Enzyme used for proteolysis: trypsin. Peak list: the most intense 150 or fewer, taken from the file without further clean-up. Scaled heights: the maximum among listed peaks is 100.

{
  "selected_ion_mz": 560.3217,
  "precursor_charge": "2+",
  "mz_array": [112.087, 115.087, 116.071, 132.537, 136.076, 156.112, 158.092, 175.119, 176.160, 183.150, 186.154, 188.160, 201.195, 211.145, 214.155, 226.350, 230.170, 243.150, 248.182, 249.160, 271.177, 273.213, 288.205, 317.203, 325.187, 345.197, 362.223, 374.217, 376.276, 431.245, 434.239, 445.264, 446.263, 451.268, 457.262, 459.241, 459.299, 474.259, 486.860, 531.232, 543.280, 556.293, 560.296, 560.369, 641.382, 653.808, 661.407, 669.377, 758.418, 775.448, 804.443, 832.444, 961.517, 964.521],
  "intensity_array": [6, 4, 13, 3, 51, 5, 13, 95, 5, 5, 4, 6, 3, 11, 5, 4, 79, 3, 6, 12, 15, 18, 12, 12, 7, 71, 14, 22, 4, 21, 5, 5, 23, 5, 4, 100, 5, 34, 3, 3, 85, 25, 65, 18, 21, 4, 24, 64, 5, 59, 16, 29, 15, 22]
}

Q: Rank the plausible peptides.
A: (+229.16)-DNPLYIR (firm)

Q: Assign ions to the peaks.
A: 175.12 = y1, 288.21 = y2, 451.27 = y3, 661.41 = y5, 775.45 = y6, 345.20 = b1, 459.24 = b2, 556.29 = b3, 669.38 = b4, 832.44 = b5, 158.09 = y1-NH3, 271.18 = y2-NH3, 434.24 = y3-NH3, 758.42 = y6-NH3, 317.20 = a1, 431.25 = a2, 641.38 = a4, 804.44 = a5, 183.15 = int(PL-CO), 211.15 = int(PL), 325.19 = int(NPL), 112.09 = immonium R-NH3, 136.08 = immonium Y, 230.17 = intact tag